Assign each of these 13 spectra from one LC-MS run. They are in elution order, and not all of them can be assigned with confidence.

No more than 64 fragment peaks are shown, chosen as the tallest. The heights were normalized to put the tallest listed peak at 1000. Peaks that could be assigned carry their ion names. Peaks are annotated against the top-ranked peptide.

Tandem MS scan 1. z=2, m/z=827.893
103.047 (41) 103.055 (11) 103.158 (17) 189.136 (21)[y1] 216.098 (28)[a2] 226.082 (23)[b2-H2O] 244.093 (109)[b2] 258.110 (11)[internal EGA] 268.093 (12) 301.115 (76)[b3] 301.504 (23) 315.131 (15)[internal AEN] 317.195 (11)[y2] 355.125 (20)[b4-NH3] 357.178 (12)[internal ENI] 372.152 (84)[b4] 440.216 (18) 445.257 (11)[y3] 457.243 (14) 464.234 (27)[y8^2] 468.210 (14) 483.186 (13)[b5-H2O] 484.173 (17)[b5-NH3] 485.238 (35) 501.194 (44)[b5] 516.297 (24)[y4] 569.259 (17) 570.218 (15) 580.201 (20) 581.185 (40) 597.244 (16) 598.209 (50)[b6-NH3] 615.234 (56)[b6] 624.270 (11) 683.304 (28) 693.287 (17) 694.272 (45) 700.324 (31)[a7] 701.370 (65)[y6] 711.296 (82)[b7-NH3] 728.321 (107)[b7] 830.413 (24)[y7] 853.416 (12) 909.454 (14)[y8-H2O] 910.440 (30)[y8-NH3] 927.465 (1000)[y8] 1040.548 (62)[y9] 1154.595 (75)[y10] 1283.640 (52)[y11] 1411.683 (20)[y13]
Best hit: NEGAENIPEGQAQQR[Methyl]
Match confidence: 90%
Alternatives: nothing close
Matched intensity: 85%

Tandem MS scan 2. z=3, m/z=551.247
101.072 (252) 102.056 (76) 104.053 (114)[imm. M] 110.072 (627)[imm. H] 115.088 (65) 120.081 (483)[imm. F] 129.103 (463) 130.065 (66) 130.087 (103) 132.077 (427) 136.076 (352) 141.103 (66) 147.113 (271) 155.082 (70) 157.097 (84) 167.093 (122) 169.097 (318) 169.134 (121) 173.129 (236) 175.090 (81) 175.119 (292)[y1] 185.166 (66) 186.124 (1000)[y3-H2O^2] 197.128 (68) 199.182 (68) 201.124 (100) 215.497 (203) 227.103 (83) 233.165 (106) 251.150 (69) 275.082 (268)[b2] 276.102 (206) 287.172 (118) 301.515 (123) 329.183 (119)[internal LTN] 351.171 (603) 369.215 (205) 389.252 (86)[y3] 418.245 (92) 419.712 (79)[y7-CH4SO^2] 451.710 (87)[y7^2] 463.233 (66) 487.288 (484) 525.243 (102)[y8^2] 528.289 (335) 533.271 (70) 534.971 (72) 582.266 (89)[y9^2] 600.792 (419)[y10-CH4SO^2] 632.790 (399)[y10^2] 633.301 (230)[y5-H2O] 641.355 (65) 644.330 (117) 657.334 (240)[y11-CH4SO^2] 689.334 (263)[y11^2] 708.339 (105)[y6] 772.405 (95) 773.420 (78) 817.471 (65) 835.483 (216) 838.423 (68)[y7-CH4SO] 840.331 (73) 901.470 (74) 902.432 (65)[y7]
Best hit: NC[Carbamidomethyl]LTNFH[Carbamidomethyl]GM[Oxidation]DLTR
Match confidence: 70%
Alternatives: nothing close

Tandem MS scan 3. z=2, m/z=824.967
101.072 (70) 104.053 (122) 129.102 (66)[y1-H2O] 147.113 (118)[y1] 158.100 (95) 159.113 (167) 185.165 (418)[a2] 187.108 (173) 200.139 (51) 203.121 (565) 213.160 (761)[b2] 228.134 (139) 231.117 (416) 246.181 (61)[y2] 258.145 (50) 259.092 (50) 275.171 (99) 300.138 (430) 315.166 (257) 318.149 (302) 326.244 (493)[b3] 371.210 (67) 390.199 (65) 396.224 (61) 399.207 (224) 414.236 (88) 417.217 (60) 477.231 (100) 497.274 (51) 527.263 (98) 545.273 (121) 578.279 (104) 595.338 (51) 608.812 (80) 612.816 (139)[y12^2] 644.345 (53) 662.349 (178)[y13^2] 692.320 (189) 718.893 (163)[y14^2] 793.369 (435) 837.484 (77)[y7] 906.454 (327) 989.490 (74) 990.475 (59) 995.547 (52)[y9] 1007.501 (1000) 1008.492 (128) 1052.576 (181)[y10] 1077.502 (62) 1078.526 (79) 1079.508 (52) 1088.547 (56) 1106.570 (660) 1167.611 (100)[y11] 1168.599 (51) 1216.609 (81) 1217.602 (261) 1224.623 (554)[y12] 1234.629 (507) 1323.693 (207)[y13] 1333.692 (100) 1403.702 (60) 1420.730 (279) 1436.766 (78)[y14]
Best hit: LVLVGDGGTGK[Carbamidomethyl]TTFVK
Match confidence: 55%
Alternatives: LVIVGDGGTGK[Carbamidomethyl]TTFVK (confidence 20%)

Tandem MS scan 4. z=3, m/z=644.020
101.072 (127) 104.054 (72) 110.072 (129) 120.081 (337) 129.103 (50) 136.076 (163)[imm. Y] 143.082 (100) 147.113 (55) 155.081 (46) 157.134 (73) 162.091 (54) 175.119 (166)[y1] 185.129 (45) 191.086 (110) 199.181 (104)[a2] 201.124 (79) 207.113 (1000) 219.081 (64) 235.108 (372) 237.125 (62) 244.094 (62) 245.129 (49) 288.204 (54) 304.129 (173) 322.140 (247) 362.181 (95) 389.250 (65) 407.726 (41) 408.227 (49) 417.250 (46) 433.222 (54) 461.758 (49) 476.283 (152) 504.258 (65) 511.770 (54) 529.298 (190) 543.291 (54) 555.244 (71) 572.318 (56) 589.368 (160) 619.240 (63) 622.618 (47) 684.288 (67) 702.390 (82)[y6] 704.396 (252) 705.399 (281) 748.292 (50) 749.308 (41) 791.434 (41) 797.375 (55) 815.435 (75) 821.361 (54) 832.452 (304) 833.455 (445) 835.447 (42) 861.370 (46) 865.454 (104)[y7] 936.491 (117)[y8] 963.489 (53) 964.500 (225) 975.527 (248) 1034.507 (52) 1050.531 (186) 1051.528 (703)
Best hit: IINEPTAAAIAYGLDK[Carbamidomethyl]GR
Match confidence: 40%
Alternatives: MLPSILNQLGADSLTSLR picked at isotope +1 (confidence 25%)

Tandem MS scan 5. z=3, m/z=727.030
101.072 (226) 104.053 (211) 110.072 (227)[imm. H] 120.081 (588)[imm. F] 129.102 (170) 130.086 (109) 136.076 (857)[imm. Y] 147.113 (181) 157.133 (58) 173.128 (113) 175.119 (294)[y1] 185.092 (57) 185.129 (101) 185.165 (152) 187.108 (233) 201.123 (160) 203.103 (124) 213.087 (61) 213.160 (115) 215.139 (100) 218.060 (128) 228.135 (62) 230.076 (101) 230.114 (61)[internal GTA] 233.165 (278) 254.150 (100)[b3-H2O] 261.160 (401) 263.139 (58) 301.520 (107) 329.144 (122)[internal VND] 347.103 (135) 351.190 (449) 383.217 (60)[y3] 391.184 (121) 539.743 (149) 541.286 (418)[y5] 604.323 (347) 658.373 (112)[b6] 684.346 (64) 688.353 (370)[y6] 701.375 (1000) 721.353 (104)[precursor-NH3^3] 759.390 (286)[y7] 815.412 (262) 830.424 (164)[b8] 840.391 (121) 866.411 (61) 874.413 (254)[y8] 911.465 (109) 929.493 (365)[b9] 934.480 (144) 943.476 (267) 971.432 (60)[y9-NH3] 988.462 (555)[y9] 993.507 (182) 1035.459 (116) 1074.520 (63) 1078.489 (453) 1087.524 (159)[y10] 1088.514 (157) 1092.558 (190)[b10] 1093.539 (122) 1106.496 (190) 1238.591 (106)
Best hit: ASLSK[Carboxymethyl]LGDVYVNDAFGTAHR
Match confidence: 70%
Alternatives: nothing close

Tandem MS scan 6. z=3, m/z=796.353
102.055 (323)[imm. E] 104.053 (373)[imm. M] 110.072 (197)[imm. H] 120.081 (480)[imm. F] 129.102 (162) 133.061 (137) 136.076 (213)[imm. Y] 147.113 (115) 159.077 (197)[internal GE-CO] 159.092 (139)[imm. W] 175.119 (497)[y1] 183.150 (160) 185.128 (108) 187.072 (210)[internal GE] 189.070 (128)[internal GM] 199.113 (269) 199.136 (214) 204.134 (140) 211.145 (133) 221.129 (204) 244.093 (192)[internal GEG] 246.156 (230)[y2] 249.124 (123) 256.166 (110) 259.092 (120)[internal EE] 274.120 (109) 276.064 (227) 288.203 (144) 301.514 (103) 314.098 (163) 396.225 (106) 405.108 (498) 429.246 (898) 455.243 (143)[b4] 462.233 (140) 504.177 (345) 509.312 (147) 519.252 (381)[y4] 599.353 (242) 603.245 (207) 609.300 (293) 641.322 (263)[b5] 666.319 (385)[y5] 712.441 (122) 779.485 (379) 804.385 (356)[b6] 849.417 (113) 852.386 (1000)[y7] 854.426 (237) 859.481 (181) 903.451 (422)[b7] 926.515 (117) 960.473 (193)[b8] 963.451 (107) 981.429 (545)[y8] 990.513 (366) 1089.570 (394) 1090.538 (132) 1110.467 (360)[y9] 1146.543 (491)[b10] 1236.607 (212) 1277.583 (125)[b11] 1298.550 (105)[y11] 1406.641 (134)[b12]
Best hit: AFVHWYVGEGMEEGEFSE[Carbamidomethyl]AR
Match confidence: 60%
Alternatives: AFVHWYVGEGMEEGE[Carbamidomethyl]FSEAR (confidence 15%)

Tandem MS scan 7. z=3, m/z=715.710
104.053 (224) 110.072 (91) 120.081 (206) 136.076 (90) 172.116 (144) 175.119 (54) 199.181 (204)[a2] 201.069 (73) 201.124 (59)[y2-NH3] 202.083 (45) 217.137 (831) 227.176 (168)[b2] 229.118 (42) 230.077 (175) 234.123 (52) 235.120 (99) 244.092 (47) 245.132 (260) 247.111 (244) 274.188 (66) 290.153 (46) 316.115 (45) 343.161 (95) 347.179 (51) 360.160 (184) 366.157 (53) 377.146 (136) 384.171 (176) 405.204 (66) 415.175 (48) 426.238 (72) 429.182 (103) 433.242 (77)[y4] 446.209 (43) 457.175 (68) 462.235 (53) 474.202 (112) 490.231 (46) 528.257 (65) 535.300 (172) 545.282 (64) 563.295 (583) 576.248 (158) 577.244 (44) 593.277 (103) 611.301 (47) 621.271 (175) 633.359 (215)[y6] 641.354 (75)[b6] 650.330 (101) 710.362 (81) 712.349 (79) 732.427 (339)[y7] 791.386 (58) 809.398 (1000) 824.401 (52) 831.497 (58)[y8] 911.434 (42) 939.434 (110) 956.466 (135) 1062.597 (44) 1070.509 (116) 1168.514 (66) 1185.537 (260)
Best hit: LIVDEAINEDNSVVSLSQAK picked at isotope +1
Match confidence: 90%
Alternatives: nothing close
Matched intensity: 13%

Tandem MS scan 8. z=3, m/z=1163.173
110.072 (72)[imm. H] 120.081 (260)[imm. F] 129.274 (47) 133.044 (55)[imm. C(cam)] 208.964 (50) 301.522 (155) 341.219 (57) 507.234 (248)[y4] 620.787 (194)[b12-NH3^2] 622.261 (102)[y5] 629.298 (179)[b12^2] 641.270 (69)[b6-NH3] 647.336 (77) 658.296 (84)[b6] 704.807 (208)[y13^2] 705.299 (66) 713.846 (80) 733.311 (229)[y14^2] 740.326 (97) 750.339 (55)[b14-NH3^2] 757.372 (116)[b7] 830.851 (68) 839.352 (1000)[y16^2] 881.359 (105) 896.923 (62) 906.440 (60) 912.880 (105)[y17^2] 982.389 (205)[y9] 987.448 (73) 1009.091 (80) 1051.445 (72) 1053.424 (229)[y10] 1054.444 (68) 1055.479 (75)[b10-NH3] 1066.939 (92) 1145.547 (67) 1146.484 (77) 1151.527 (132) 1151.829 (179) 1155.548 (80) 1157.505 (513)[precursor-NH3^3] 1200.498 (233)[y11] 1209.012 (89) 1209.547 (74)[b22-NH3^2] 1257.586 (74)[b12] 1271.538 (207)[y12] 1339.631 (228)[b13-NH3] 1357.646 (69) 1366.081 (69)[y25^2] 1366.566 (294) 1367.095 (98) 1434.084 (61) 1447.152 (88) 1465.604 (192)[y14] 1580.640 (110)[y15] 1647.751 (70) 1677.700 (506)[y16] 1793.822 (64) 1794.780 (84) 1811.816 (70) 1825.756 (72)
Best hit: QSFTGHVSDINAVC[Carbamidomethyl]FFPN[Deamidated]GHAFATGSDDATC[Carbamidomethyl]R
Match confidence: 90%
Alternatives: nothing close
Matched intensity: 66%

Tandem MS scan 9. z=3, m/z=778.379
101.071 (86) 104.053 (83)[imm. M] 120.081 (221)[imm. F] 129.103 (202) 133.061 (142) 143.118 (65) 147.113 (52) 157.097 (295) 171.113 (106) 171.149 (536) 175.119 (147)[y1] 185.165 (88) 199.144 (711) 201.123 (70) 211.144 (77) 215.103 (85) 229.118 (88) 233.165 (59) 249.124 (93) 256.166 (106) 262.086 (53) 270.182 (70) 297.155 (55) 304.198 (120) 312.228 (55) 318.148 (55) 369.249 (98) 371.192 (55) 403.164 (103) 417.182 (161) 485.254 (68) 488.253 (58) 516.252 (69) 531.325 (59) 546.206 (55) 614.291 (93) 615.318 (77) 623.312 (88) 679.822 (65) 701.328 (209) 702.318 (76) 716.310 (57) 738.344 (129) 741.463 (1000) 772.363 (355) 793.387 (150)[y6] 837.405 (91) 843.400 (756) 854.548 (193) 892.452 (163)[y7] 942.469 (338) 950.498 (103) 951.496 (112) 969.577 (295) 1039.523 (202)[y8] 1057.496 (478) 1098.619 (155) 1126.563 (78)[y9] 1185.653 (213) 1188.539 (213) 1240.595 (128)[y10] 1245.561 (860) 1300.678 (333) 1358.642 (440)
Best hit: TGISSKAM[Oxidation]GIMNSFVNDIFER
Match confidence: 50%
Alternatives: TGISSKAMGIM[Oxidation]NSFVNDIFER (confidence 35%)

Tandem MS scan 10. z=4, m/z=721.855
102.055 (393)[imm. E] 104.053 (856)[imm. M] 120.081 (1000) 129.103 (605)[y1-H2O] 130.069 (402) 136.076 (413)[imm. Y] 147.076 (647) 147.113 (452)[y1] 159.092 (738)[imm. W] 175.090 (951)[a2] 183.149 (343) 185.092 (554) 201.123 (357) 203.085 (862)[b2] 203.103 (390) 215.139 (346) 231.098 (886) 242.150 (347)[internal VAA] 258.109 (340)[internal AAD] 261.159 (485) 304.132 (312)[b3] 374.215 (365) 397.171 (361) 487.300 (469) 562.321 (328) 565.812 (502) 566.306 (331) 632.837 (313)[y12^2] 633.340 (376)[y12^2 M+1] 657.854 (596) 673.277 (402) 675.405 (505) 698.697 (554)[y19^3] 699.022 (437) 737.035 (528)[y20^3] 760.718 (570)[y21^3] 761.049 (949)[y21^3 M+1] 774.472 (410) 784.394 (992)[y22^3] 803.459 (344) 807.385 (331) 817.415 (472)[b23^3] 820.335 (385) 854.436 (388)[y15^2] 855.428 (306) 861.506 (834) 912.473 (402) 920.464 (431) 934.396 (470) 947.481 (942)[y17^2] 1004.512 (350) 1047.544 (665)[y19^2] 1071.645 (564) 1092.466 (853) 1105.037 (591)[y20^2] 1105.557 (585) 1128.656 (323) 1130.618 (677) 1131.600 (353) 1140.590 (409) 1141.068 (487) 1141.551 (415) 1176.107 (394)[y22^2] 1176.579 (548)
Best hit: MATEVAADSLGEEWKGYVVRISGGNDK picked at isotope +2
Match confidence: 90%
Alternatives: nothing close
Matched intensity: 42%

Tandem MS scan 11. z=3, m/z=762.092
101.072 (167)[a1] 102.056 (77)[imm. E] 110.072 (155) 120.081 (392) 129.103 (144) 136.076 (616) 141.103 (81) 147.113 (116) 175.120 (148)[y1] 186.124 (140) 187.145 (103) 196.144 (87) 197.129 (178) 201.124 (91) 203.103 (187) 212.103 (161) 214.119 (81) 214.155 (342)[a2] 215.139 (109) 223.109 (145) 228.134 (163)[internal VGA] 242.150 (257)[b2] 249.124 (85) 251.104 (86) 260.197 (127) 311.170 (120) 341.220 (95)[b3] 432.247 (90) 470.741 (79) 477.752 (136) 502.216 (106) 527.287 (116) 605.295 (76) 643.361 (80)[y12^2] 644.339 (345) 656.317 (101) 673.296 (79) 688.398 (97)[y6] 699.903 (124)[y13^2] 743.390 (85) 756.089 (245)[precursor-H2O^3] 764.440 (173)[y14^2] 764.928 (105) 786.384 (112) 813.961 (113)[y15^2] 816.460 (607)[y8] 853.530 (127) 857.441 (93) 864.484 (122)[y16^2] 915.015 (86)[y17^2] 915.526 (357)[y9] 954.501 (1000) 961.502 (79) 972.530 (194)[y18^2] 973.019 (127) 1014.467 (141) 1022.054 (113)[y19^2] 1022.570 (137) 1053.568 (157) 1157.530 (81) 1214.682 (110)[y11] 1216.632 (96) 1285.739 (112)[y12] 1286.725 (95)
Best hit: QLVDTTVELANK[Carbamidomethyl]VGAAEIISR
Match confidence: 75%
Alternatives: nothing close

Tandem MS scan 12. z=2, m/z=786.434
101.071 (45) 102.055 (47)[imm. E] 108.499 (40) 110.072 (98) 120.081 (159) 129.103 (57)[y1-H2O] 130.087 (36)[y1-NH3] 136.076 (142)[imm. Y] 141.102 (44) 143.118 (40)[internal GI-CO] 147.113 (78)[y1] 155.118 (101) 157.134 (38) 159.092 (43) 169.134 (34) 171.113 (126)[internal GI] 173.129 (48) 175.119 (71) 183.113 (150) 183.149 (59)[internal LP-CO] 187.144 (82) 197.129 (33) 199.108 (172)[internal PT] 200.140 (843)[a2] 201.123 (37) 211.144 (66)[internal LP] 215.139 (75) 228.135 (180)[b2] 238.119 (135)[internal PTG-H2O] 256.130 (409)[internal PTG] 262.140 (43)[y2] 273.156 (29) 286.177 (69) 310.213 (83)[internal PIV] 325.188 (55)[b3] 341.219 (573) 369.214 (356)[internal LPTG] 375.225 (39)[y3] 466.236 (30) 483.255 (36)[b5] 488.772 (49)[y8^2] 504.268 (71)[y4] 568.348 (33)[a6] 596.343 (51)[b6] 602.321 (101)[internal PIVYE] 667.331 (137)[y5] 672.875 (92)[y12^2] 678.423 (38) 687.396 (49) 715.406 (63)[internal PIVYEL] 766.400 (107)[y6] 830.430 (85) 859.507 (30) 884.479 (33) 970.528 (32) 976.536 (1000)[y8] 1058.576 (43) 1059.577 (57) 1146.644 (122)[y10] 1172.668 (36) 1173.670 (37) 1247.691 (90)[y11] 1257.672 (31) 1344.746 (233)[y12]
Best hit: NLPTGIPIVYELDK
Match confidence: 99%
Alternatives: nothing close
Matched intensity: 69%

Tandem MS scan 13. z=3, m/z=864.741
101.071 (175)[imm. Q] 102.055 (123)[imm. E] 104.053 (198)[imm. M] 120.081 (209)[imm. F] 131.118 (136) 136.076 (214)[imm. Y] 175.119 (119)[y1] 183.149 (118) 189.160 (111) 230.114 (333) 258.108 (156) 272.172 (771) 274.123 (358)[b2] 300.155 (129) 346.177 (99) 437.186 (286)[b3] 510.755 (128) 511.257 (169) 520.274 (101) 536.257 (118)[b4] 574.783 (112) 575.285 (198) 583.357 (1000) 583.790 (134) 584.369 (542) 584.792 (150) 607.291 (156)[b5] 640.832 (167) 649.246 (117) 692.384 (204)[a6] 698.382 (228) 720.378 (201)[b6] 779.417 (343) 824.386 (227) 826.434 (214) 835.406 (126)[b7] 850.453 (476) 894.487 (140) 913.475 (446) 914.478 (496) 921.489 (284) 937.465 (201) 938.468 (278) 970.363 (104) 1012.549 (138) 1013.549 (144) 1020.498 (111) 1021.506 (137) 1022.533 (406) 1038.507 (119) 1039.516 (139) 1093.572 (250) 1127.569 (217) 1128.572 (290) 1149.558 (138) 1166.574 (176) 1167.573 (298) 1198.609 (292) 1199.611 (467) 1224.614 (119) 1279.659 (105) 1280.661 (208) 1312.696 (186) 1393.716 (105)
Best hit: LC[Carbamidomethyl]YVALDFEQEMVTAAASSSLER picked at isotope +2
Match confidence: 30%
Alternatives: LC[Carbamidomethyl]YVALDFEQ[Deamidated]EMVTAAASSSLER picked at isotope +1 (confidence 25%)

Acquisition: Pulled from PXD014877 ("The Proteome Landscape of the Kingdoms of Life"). For digestion, trypsin was used. Instrument: Q Exactive (fragmentation by HCD).